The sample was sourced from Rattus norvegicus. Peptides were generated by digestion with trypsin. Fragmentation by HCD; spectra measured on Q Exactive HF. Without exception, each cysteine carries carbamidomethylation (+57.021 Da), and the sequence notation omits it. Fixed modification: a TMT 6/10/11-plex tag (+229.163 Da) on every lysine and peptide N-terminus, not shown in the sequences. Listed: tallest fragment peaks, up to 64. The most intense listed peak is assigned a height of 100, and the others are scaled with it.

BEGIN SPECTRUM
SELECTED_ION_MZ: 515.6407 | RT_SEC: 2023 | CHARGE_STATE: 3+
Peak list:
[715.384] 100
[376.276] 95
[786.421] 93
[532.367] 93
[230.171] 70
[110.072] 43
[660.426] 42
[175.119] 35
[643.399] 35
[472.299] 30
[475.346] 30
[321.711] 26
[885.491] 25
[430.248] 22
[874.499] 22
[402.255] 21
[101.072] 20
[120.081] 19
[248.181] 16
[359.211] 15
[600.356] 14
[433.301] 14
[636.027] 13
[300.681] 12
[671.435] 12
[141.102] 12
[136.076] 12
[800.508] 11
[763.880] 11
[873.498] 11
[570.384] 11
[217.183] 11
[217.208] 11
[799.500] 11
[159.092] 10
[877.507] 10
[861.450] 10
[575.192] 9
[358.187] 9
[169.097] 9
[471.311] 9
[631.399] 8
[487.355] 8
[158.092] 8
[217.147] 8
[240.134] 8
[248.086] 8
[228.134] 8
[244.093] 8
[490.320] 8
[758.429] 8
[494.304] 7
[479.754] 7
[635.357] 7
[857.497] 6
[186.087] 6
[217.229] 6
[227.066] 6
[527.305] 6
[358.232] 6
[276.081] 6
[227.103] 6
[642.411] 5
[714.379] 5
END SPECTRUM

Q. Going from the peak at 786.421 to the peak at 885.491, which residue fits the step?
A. Between the peaks lies a gap of 99.070, matching valine (V), for which the residue mass is 99.068.

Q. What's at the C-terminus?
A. Lysine, written K.

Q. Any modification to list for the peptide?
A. Yes. Reportable: deamidation on N4.

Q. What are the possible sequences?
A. {"EIQN(+0.98)AVQGVK": 0.99}

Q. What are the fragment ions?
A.
101.07 imm Q
158.09 internal QG-28
186.09 internal QG
228.13 internal VQ
230.17 tag ion
244.09 internal QN(+0.98)
359.21 b1
376.28 y1
472.30 b2
475.35 y2
532.37 y3
600.36 b3
642.41 y4-18
643.40 y4-17
660.43 y4
715.38 b4
758.43 a5
786.42 b5
857.50 a6
885.49 b6